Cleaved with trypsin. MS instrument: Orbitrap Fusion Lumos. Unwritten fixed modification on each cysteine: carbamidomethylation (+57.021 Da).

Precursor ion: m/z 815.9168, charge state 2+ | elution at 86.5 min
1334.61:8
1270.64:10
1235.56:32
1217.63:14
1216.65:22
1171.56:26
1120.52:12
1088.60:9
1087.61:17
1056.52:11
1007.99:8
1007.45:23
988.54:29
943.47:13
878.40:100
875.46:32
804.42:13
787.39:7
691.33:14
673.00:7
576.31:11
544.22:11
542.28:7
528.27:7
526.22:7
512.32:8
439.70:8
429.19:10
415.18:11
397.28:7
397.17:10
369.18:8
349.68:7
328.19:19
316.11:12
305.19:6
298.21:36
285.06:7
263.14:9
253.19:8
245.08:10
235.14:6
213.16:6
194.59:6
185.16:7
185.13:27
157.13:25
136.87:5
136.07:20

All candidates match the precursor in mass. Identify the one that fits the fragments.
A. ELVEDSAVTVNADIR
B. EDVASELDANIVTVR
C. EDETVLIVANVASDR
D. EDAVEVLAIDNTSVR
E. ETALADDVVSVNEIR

D
Matching the b and y ions to the spectrum gives 0 for A, 3 for B, 1 for C, 11 for D and 0 for E.

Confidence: 99%
Annotated peaks: 245.08 -> b2, 298.21 -> int(LAI), 316.11 -> b3, 328.19 -> int(VEV), 397.17 -> b4-H2O, 397.28 -> int(VLAI), 415.18 -> b4, 526.22 -> b5-H2O, 544.22 -> b5, 576.31 -> y5, 691.33 -> y6, 787.39 -> y7-NH3, 804.42 -> y7, 875.46 -> y8, 988.54 -> y9, 1087.61 -> y10, 1216.65 -> y11